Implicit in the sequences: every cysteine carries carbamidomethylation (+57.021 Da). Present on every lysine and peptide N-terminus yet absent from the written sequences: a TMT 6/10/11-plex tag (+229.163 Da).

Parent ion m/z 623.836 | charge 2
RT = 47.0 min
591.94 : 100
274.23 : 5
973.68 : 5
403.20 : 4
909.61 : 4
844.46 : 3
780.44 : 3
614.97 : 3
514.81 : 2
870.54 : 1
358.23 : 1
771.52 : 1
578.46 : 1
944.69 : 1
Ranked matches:
1. M(+15.99)VGPVDEVR [fairly confident, 90%]
Formula: C50[13C]4H92N13[15N]O17S | Cleavages seen: 3 of 8 | From protein: Cathepsin D (CTSD, P07339) | Organism: Homo sapiens | Cleavage: one end was not made by the enzyme | Order not shown by the fragments: V2-D6, V8-R9
Marked peaks: 274.23 y(2); 973.68 b(7); 403.20 y(3); 844.46 b(6); 614.97 precursor-18^2; 870.54 y(8)

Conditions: The sample under study is from Homo sapiens. Sample conditions: material: bronchoalveolar lavage fluid supernatant; mixed groups: active TB pretreatment and end of treatment in one TMT set; extract: albumin and IgG depleted, C18 StageTip fractionated peptides; fraction: fraction 1. Enzyme used for proteolysis: trypsin. Instrument: Orbitrap Fusion Lumos (fragmentation by CID). Fragment m/z values are accurate only to about 0.5.